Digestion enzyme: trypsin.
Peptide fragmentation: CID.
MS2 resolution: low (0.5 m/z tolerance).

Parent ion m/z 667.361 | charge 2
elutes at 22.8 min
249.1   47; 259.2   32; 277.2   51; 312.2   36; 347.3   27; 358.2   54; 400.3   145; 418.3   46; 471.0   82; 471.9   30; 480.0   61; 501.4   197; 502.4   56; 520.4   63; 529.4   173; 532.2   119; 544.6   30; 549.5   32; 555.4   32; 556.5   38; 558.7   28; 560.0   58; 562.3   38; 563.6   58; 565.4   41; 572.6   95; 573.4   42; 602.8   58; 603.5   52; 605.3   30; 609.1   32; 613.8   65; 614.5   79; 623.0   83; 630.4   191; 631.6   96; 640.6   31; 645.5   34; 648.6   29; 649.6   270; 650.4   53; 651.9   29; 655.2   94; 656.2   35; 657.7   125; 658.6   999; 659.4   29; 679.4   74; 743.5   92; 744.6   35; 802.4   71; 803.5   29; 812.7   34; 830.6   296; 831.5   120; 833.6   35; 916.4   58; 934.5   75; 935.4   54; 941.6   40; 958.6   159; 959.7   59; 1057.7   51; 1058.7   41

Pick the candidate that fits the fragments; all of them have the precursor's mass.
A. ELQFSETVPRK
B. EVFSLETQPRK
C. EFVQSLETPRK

Best fit: C
Per candidate, the matched b and y ions number 4 for A, 5 for B and 13 for C.

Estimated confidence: secure, 99%
Identified fragments:
p-H2O^2+	658.6
y7	830.6
y4	501.4
y5	630.4
y9^2+	529.4
y8	958.6
y3	400.3
y7 M+1	831.5
y5 M+1	631.6
y6	743.5
y8-H2O^2+	471.0
b8	934.5
y8 M+1	959.7
b8-H2O	916.4
y4 M+1	502.4
b8 M+1	935.4
b3-H2O	358.2
b2	277.2
y9	1057.7
a2	249.1
y9 M+1	1058.7
y8-NH3	941.6
y6 M+1	744.6
b2-H2O	259.2